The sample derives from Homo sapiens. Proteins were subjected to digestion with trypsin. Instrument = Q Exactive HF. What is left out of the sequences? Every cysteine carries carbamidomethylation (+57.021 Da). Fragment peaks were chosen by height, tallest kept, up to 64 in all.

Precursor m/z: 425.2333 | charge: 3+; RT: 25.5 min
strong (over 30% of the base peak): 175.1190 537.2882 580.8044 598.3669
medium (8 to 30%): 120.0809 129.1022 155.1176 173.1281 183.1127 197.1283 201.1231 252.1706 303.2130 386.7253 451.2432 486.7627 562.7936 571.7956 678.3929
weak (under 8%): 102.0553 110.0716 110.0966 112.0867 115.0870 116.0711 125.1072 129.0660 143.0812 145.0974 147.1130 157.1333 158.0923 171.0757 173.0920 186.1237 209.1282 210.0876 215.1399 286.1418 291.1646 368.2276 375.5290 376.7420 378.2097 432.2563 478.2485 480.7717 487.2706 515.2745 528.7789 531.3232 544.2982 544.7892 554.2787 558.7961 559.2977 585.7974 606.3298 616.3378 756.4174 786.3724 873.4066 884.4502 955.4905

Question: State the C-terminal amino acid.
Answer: Residue: arginine (R).

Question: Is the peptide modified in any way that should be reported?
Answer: Modifications to report: none.

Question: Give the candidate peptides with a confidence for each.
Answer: LSTAEREQALR (confidence 99%)

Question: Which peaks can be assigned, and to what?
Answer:
m/z 102.06: imm(E)
m/z 112.09: imm(R-17)
m/z 145.10: TA-28 internal
m/z 158.09: y(1)-17
m/z 173.09: TA internal
m/z 173.13: a(2)
m/z 175.12: y(1)
m/z 183.11: b(2)-18
m/z 201.12: b(2)
m/z 378.21: y(6)-17^2
m/z 386.73: y(6)^2
m/z 451.24: y(7)^2
m/z 478.25: y(8)-17^2
m/z 486.76: y(8)^2
m/z 528.78: y(9)-17^2
m/z 537.29: y(9)^2
m/z 571.80: y(10)-18^2
m/z 580.80: y(10)^2
m/z 616.34: y(5)
m/z 884.45: y(7)-17
m/z 955.49: y(8)-17

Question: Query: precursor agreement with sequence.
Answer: The m/z should be 425.2335 in theory, so the error is -0.4 ppm.

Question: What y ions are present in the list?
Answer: y1, y5, y6, y7, y8, y9 and y10.

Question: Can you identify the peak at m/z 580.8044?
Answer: The peak at m/z 580.8044 comes from y(10)^2, that is, the last 10 residues (STAEREQALR), charge 2+.

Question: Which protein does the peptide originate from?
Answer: Coiled-coil domain-containing protein 22 (CCDC22, O60826), residues 374 to 384.